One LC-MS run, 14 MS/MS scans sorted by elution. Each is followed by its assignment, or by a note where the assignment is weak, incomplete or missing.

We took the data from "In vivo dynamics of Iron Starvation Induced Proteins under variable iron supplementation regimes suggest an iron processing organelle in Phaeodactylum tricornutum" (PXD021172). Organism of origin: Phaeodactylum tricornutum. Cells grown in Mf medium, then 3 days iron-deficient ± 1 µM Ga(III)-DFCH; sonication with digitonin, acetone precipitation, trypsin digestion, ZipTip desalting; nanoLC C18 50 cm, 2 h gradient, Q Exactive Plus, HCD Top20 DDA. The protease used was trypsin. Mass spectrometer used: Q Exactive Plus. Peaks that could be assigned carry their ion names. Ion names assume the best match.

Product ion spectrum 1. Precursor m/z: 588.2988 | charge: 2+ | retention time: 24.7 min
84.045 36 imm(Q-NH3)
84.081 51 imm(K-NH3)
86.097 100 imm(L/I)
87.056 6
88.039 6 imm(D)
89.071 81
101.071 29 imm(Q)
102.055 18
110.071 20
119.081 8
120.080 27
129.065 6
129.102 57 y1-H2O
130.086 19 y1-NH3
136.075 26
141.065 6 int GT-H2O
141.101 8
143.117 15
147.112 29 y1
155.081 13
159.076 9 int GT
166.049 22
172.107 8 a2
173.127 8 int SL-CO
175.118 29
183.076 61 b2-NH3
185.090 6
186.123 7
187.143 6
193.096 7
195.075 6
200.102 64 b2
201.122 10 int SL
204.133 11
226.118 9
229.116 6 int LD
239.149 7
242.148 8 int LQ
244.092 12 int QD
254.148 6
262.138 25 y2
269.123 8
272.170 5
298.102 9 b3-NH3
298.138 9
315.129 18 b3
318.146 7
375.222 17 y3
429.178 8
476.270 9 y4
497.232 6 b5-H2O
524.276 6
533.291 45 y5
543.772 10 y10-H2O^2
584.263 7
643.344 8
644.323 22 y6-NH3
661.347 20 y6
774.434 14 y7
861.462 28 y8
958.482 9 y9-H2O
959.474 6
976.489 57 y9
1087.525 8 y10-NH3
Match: AQDSLQGTLDK
Probability: 99%
Modifications: none
Monoisotopic mass: 1174.5830 Da
From protein: Uncharacterized protein (PTTT1_LOCUS1265, A0A8J9X013)

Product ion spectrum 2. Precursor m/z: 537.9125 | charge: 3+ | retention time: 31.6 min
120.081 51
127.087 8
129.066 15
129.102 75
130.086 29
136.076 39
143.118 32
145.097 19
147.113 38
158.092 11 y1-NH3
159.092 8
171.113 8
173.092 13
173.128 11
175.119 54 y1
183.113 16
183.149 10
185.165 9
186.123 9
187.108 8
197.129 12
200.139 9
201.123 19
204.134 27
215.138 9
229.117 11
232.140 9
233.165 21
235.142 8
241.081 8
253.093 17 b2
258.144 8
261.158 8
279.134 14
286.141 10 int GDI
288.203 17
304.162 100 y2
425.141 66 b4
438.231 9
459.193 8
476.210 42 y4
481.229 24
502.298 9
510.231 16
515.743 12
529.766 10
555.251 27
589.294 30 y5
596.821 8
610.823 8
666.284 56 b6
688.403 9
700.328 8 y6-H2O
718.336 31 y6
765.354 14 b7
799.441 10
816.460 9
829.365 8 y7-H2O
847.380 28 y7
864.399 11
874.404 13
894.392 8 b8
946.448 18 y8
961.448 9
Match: HDGDIQVEELGDER
Probability: 99%
Modifications: none
Monoisotopic mass: 1610.7172 Da
From protein: Uncharacterized protein (PHATRDRAFT_43127, B7FQQ6)

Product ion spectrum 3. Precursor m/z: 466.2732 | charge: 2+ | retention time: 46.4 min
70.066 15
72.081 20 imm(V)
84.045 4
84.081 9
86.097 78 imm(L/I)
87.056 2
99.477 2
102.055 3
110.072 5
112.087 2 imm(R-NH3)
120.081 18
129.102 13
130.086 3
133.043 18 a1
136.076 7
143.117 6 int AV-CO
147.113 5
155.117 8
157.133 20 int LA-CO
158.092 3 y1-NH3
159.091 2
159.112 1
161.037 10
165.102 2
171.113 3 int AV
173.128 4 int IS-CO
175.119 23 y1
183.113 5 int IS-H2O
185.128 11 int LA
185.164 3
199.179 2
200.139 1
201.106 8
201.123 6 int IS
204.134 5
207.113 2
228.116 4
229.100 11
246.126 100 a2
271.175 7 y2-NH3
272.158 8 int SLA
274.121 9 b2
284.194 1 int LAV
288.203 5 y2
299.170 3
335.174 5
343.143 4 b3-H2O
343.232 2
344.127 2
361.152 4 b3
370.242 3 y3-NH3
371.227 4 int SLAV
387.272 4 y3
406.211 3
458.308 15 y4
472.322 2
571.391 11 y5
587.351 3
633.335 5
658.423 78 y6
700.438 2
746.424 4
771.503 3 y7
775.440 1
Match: C(cam)ISLAVLR
Probability: 99%
Modifications: carbamidomethylation on C1
Monoisotopic mass: 930.5321 Da
From protein: Tryptophan synthase beta chain-like PALP domain-containing protein (PTTT1_LOCUS53024, A0A8J9SHD0)

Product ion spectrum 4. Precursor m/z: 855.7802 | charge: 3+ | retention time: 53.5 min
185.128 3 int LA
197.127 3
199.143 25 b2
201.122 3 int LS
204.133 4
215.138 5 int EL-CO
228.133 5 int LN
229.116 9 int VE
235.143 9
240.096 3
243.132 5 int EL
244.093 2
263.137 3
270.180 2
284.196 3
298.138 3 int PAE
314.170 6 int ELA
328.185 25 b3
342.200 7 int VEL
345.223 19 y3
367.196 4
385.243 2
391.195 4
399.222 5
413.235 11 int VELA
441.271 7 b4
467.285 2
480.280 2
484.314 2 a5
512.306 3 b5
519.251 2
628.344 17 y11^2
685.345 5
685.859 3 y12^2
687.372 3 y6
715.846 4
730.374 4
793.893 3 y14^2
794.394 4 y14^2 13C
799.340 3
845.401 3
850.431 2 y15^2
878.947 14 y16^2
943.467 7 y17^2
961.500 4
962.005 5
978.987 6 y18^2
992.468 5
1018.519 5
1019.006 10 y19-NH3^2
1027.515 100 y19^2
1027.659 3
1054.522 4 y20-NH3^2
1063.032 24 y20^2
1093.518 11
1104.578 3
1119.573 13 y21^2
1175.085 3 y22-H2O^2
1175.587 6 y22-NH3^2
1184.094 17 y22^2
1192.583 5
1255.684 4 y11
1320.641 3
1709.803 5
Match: VVELAPAEGLSEDGRNQILNDAVR
Probability: 99%
Modifications: none
Monoisotopic mass: 2564.3194 Da
From protein: pyruvate carboxylase (PYC1, B7GBG1)

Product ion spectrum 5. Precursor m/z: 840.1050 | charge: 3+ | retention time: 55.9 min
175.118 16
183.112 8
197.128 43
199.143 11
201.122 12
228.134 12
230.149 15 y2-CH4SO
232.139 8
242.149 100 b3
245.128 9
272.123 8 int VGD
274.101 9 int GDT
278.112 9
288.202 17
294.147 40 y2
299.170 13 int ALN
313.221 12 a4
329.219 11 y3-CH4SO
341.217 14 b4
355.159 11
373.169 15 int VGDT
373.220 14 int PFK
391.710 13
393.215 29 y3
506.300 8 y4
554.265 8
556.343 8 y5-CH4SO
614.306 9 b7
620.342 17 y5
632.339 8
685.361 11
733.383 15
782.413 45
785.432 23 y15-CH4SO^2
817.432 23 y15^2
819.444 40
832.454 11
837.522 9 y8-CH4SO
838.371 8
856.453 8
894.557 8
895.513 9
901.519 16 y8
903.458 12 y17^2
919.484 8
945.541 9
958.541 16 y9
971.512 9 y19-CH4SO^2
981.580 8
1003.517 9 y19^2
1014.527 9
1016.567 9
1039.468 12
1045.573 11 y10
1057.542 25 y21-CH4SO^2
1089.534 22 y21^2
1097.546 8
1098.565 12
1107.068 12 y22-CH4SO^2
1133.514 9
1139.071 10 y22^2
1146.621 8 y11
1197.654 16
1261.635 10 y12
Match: AAVVGDTVGDPFKDTSGPALNIVM(ox)K
Probability: 90%
Modifications: oxidation on M24
Monoisotopic mass: 2517.2785 Da
From protein: H(+)-exporting diphosphatase (A0A172E6W5)

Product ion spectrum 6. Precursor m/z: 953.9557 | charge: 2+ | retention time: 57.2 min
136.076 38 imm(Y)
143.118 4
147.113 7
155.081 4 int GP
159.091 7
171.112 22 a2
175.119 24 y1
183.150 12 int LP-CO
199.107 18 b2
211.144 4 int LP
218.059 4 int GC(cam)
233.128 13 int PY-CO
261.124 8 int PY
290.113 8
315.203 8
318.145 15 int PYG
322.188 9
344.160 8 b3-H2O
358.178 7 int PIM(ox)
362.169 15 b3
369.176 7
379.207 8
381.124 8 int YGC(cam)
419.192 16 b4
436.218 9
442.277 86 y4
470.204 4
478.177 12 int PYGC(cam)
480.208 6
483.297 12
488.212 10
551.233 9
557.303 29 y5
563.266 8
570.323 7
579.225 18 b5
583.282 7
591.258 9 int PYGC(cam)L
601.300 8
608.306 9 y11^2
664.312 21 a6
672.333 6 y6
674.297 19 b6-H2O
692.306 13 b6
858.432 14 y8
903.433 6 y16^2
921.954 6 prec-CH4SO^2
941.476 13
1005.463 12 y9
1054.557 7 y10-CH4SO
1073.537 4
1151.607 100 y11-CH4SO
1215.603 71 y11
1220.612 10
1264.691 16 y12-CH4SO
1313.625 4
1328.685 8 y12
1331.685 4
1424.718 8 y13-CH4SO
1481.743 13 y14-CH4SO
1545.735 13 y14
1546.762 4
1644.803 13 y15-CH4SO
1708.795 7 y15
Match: TPYGC(cam)LPIM(ox)SVDDGPLR
Probability: 99%
Modifications: carbamidomethylation on C5 and oxidation on M9
Monoisotopic mass: 1905.8965 Da
From protein: Glutathione S-transferase (PTTT1_LOCUS40471, A0A8J9XAF6)

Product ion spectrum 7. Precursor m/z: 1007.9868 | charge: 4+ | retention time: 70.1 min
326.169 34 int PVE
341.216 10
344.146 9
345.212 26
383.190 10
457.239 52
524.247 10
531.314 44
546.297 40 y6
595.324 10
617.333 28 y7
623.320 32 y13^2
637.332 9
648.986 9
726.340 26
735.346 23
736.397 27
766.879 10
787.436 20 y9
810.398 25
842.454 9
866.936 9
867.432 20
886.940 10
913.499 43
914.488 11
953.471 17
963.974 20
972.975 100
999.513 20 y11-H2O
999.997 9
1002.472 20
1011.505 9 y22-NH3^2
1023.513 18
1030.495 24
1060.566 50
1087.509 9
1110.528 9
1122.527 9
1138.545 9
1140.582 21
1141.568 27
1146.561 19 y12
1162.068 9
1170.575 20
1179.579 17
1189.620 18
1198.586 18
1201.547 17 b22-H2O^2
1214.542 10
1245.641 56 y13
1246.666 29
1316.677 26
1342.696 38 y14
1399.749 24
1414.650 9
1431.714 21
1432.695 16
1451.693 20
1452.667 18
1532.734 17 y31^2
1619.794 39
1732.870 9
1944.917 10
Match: FDVTELMEWHSADEKTAGDVGTPVAPVEETGLAGSGGRL
Probability: 60%
Close rivals: something unlisted, 40%

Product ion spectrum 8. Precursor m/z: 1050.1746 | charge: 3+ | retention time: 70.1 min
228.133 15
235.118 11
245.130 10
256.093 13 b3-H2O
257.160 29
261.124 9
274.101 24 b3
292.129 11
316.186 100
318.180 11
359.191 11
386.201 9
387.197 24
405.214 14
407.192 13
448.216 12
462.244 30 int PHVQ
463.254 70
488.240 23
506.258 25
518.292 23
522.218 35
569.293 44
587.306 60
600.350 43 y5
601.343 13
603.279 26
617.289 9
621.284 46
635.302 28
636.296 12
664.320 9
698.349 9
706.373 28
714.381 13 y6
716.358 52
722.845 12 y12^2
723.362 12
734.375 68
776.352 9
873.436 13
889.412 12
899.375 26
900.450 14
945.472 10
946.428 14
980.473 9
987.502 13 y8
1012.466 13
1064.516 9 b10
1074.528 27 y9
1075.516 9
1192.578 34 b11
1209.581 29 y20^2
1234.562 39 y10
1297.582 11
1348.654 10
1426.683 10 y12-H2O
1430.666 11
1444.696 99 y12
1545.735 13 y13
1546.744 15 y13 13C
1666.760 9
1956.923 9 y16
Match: ASDLMNVPHVQPWQTPLC(cam)SSWNPLSQR
Probability: 90%
Modifications: carbamidomethylation on C18
Monoisotopic mass: 3147.5019 Da
From protein: Methyltransferase (PTTT1_LOCUS47753, A0A8J9X895)

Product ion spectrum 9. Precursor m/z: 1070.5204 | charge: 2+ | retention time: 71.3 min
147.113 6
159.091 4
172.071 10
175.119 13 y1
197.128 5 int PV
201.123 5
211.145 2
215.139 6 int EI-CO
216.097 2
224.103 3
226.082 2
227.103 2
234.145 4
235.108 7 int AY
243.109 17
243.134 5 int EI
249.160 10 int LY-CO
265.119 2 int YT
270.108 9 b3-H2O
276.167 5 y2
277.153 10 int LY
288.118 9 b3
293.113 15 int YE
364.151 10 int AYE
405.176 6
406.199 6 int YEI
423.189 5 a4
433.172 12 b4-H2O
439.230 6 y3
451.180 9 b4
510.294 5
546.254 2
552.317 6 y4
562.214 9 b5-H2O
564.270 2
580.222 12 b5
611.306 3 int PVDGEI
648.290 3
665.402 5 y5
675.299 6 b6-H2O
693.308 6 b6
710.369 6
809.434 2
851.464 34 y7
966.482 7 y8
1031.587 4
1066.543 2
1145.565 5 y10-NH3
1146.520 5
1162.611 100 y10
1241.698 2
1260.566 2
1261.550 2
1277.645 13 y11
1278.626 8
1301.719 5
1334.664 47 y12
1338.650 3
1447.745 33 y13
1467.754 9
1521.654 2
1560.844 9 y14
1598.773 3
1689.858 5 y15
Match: ESAYEILGDPVDGEILYTR
Probability: 90%
Modifications: none
Monoisotopic mass: 2139.0372 Da
From protein: Uncharacterized protein (PHATR_46705, B5Y3I8)

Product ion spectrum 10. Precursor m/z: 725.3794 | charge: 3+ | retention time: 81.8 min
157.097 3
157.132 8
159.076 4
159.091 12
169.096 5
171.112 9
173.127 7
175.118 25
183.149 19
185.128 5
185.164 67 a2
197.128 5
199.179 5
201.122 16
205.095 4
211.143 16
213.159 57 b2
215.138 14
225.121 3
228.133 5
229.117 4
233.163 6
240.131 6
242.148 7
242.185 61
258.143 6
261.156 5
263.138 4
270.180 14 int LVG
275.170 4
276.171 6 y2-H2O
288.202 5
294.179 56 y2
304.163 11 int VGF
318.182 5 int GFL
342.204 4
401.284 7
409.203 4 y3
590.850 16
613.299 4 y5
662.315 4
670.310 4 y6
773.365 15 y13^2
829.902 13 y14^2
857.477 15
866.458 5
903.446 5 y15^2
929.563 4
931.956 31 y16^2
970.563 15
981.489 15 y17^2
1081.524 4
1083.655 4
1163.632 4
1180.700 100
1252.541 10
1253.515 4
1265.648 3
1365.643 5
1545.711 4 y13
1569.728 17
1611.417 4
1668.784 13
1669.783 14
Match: VLVGFLSNFLREEGGFDFK
Probability: 99%
Modifications: none
Monoisotopic mass: 2173.1208 Da
From protein: Gamma-coat protein (PTTT1_LOCUS44945, A0A8J9T4H5)

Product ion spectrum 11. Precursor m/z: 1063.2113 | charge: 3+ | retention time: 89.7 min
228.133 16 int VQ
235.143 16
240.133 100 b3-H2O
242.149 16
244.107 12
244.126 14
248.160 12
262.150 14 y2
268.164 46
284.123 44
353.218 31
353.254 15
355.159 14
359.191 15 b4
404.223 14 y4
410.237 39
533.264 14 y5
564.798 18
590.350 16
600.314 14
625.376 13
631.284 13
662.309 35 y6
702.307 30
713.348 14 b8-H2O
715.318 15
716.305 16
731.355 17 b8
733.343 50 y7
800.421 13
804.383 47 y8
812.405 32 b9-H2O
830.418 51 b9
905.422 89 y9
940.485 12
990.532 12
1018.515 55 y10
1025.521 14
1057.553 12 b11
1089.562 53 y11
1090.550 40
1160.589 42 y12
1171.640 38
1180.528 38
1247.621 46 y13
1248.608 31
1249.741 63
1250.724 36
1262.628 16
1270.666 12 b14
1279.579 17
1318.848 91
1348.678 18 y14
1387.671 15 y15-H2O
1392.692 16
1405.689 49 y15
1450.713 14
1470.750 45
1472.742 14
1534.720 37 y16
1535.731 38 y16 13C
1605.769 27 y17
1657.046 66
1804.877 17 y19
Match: VSATDSLGVVQAAAIAQAEGTSAAITAAEEAASR
Probability: 99%
Modifications: none
Monoisotopic mass: 3186.6004 Da
From protein: Coenzyme Q-binding protein COQ10 START domain-containing protein (PHATRDRAFT_31407, B7FR91)

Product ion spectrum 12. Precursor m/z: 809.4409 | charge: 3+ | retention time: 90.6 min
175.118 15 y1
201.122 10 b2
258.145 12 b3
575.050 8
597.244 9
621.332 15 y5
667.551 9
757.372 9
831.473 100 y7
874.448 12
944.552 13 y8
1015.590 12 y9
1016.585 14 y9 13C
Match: ISGIVDVPNAC(cam)ATLAIPLAIFDR
Probability: 90%
Modifications: carbamidomethylation on C11
Monoisotopic mass: 2425.3039 Da
From protein: Formidase (PHATRDRAFT_54476, B7FYS6)

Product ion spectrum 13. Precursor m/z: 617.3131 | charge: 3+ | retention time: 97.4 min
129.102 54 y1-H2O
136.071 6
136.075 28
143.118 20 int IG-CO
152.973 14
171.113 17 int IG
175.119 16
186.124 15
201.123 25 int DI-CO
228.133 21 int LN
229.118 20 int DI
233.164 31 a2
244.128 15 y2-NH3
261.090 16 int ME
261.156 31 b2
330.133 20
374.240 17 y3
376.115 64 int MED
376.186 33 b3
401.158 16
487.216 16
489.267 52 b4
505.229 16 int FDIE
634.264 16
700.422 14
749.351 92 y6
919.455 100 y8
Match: IFDIEEAIGLMEDLNK
Probability: 90%
Modifications: none
Monoisotopic mass: 1848.9179 Da
From protein: Glutathione S-transferase (PTTT1_LOCUS40471, A0A8J9XAF6)

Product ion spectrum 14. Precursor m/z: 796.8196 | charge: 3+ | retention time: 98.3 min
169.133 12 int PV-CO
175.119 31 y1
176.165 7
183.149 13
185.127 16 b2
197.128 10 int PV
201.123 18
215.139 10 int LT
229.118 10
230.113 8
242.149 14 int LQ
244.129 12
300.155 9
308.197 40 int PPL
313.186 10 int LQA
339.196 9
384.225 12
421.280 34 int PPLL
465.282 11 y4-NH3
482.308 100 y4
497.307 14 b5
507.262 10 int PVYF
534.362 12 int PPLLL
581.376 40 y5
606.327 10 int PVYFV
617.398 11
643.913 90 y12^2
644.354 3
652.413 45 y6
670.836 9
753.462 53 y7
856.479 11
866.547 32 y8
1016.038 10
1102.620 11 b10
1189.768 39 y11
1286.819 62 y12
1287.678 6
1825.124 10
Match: AILQAPVYFVPPLLLTAVPPIR
Probability: 99%
Modifications: none
Monoisotopic mass: 2387.4345 Da
From protein: Sidoreflexin (PTTT1_LOCUS8710, A0A8J9SXF3)